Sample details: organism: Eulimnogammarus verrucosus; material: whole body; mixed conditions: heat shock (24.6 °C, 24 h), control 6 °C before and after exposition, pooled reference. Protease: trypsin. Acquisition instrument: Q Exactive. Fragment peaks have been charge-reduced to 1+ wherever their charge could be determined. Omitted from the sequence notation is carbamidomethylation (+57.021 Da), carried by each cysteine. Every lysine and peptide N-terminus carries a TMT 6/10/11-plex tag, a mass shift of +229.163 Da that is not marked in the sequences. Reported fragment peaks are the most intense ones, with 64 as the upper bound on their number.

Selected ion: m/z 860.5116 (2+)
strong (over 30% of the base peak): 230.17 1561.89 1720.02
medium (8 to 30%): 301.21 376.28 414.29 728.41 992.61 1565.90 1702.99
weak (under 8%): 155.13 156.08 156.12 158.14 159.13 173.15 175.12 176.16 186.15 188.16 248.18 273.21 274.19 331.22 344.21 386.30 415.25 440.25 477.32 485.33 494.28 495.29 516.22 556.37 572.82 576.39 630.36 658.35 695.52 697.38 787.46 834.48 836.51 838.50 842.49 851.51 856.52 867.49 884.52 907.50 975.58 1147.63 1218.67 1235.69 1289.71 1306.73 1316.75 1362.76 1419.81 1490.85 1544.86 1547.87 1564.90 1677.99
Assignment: AIAAGDRPYVTK
Confidence: 0.99
Molecular formula: C72[13C]8H132N18[15N]2O21 | Theoretical neutral mass: 1719.0085 Da | Explained intensity: 62% | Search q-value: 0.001
Peak annotations: 376.28 (y(1)), 477.32 (y(2)), 576.39 (y(3)), 836.51 (y(5)), 992.61 (y(6)), 1235.69 (y(9)), 1306.73 (y(10)), 1419.81 (y(11)), 301.21 (b(1)), 414.29 (b(2)), 485.33 (b(3)), 556.37 (b(4)), 728.41 (b(6)), 884.52 (b(7)), 572.82 (b(9)^2), 975.58 (y(6)-NH3), 1147.63 (y(8)-NH3), 1218.67 (y(9)-NH3), 1289.71 (y(10)-NH3), 867.49 (b(7)-NH3), 273.21 (a(1)), 386.30 (a(2)), 856.52 (a(7)), 851.51 (precursor-H2O^2), 1720.02 (precursor), 230.17 (cleaved tag)